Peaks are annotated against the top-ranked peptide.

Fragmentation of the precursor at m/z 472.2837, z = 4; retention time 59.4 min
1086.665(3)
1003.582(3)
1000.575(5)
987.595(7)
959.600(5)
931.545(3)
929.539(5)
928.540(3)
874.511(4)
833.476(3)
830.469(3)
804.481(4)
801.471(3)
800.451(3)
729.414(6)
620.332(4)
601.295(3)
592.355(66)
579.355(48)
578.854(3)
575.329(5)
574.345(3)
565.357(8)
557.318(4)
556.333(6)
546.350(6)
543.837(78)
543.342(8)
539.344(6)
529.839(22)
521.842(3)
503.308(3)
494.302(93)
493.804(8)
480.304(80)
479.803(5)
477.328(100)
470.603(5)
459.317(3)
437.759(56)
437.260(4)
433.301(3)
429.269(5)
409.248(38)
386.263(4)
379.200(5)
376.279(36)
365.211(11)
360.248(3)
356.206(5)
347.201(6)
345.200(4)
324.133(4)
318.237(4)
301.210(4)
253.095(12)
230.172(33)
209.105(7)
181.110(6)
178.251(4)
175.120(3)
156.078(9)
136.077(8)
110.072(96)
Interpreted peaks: immonium H = 110.072 | AH-CO internal = 181.110 | AH internal = 209.105 | whole tag = 230.172 | HN[+0.9840] internal = 253.095 | AHN[+0.9840] internal = 324.133 | b1 = 345.200 | y4-H2O²⁺ = 356.206 | y4²⁺ = 365.211 | y1 = 376.279 | b3²⁺ = 409.248 | b4²⁺ = 437.759 | y2-H2O = 459.317 | b9³⁺ = 470.603 | y2 = 477.328 | b5²⁺ = 494.302 | b6²⁺ = 543.837 | y3-H2O = 574.345 | y3-NH3 = 575.329 | b7²⁺ = 579.355 | y3 = 592.355 | y4 = 729.414 | y5 = 800.451 | b4 = 874.511 | a5 = 959.600 | b5 = 987.595 | b6 = 1086.665
Potential peptides:
1. [+229.1629]-DK[+229.1629]DGIVAHN[+0.9840]TK[+229.1629] 0.99
Mods: a TMT 6/10/11-plex tag on the N-terminus, a TMT 6/10/11-plex tag on K2, deamidation on N9 and a TMT 6/10/11-plex tag on K11 | Calculated monoisotopic mass: 1885.0878 Da | Precursor error: +9.5 ppm | Bonds covered: 9 of 10 | Protein: 4Fe-4S ferredoxin iron-sulfur binding domain protein (Dhaf_3360, B8G2M8) | Protein's organism: Desulfitobacterium hafniense | Precursor neutral mass: 1885.106 Da

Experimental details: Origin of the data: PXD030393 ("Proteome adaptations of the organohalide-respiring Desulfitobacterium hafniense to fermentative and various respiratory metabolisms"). The sample was prepared from Desulfitobacterium hafniense DCB-2. Experimental condition: strain: DCB-2; material: cells; extract: OFF-Gel peptide fraction; fraction: 05. Cleavage enzyme: trypsin. Setup: Orbitrap Fusion Lumos, HCD.